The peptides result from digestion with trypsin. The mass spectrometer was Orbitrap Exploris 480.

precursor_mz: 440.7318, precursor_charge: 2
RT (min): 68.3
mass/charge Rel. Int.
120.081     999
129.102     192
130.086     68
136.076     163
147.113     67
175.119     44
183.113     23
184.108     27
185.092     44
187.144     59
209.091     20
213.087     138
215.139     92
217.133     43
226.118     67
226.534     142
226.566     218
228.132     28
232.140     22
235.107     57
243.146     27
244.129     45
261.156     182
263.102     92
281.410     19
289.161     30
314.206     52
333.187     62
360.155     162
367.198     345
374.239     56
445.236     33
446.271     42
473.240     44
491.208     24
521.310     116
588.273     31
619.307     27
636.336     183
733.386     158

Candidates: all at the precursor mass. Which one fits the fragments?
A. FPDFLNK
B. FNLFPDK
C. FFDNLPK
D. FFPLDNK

FPDFLNK (A). b and y ions with a match: 8 for A, 3 for B, 3 for C and 4 for D.

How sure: 0.99
Peak identities:
120.081  F immonium
129.102  y1-H2O
130.086  y1-NH3
147.113  y1
185.092  int(PD-CO)
213.087  int(PD)
217.133  a2
228.132  int(LN)
235.107  int(DF-CO)
243.146  y2-H2O
244.129  y2-NH3
261.156  y2
263.102  int(DF)
360.155  b3
367.198  y6^2
374.239  y3
473.240  int(PDFL)
521.310  y4
619.307  y5-NH3
636.336  y5
733.386  y6